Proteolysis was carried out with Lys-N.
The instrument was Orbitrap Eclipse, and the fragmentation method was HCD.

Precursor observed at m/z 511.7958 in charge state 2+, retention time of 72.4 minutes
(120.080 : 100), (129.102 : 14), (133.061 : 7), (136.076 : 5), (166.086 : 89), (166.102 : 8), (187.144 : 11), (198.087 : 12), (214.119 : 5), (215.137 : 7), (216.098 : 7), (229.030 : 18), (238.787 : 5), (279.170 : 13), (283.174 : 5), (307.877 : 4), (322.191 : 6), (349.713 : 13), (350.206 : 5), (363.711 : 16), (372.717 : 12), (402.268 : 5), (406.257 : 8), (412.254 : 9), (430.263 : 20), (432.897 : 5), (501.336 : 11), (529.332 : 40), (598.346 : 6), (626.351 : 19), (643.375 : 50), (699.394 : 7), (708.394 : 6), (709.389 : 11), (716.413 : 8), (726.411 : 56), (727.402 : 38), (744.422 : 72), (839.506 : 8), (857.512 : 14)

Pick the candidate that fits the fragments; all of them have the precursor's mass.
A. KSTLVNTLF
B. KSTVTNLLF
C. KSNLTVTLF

A: KSTLVNTLF. Count the b and y ions that match: 9 for A, 5 for B and 7 for C.

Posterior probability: 0.99
Explained peaks: 166.086 y1+, 279.170 y2+, 430.263 b4+, 529.332 b5+, 643.375 b6+, 322.191 b6++, 744.422 b7+, 372.717 b7++, 857.512 b8+, 412.254 b4-H2O+, 626.351 b6-NH3+, 726.411 b7-H2O+, 727.402 b7-NH3+, 363.711 b7-H2O++, 402.268 a4+, 501.336 a5+, 187.144 internal TL-CO, 198.087 internal NT-H2O, 214.119 internal VN, 215.137 internal TL, 216.098 internal NT, 120.080 F immonium